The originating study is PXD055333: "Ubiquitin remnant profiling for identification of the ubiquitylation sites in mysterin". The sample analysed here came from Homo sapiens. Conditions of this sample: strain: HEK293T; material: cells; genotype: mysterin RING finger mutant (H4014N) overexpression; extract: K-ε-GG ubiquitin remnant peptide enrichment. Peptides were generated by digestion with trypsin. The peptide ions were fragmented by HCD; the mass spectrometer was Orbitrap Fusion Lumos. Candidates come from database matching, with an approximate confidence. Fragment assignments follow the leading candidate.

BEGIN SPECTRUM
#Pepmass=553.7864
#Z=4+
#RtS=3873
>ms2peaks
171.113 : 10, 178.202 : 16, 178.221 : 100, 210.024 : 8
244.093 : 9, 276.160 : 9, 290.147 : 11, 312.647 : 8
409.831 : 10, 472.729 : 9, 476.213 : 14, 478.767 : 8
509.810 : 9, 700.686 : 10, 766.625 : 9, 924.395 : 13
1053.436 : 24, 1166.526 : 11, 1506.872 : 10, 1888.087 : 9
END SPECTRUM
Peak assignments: b2+ at 171.11 | y2+ at 276.16 | y7+ at 924.40 | y8+ at 1053.44 | y9+ at 1166.53
Candidates, best first:
* LGVLHVGQK(gg)LEEQDEFEK - 90%
Modifications: a diglycine remnant of ubiquitin on K9
Chemical formula: C97H154N26O33
Precursor mass error: -0.3 ppm
Bond coverage: 5 of 17
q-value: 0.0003
Protein's organism: Homo sapiens
Stretches of unproven order: L1-G2, V3-K9, E12-F16, E17-K18